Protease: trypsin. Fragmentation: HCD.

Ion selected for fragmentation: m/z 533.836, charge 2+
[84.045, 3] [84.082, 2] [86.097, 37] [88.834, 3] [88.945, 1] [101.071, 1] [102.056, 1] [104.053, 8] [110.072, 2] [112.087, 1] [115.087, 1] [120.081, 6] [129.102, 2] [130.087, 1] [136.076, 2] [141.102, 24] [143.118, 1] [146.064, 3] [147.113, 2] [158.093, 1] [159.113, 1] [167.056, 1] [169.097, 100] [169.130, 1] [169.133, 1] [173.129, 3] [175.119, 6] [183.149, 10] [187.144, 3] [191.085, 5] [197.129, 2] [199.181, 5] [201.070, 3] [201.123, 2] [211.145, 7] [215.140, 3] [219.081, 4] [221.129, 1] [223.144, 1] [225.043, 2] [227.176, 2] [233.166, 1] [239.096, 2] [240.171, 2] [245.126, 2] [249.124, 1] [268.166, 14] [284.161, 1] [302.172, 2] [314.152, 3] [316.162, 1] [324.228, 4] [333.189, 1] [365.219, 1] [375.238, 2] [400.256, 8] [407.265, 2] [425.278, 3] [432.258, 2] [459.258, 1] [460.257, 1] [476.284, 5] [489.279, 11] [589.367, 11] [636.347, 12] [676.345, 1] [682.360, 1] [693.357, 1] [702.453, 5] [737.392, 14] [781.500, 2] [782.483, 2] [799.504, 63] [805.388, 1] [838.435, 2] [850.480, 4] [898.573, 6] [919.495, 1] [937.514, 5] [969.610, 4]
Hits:
1) PAVPILTISR (confident, 99%)
Mods: none
Monoisotopic mass: 1065.6546 Da
Share of listed intensity explained: 73%
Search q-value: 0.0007
Observed mass: 1065.657 Da
Order not fixed by the main ion series: I8-S9
Identified fragments:
86.097 → imm. L/I
112.087 → imm. R-NH3
141.102 → a2
158.093 → y1-NH3
169.097 → b2
169.133 → int(VP-CO)
173.129 → int(IS-CO)
175.119 → y1
183.149 → int(PI-CO)
187.144 → int(LT-CO)
197.129 → int(VP)
199.181 → int(IL-CO)
201.123 → int(IS)
211.145 → int(PI)
215.140 → int(LT)
227.176 → int(IL)
240.171 → a3
245.126 → y2-NH3
268.166 → b3
284.161 → int(TIS-H2O)
302.172 → int(TIS)
324.228 → int(PIL)
365.219 → b4
375.238 → y3
400.256 → y7 2+
425.278 → int(PILT)
459.258 → y4-NH3
476.284 → y4
589.367 → y5
702.453 → y6
781.500 → y7-H2O
782.483 → y7-NH3
799.504 → y7
898.573 → y8
969.610 → y9